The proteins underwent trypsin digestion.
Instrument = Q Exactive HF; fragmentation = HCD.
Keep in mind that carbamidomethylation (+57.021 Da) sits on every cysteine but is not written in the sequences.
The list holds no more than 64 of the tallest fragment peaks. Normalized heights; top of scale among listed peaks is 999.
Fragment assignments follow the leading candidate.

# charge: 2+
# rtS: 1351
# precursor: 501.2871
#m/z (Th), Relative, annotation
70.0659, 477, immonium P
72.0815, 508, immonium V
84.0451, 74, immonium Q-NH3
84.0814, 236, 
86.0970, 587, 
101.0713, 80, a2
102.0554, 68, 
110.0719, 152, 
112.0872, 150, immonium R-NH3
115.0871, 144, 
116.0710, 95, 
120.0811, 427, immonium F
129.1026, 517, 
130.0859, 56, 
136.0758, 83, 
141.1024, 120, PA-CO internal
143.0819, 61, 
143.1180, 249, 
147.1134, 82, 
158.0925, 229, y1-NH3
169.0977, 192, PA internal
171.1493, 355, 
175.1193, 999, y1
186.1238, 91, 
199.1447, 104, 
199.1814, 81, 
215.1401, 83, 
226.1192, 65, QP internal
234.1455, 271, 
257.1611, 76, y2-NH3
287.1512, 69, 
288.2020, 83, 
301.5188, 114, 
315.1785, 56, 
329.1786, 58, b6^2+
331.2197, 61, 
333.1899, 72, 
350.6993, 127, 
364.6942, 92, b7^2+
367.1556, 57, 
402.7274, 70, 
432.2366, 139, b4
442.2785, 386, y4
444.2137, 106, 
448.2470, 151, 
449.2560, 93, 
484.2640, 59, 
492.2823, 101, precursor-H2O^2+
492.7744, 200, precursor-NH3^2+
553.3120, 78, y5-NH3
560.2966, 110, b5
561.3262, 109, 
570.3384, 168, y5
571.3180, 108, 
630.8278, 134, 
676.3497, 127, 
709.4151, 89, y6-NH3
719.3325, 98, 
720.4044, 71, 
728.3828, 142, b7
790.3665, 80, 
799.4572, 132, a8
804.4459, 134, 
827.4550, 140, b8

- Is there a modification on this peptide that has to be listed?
  The answer is no.

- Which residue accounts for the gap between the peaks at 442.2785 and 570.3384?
  The spacing comes out at 128.0599. That corresponds to glutamine (Q), residue mass 128.0586.

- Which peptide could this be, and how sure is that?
  AGFRQPAVR
Est. probability: 0.95
Close rivals: none

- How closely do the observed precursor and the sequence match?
  Referenced to the computed m/z of 501.2856, the error is +3.0 ppm.

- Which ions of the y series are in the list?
  y1, y4 and y5.

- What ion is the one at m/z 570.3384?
  m/z 570.3384 is assigned as y5, that is, the last 5 residues (QPAVR), charge 1+.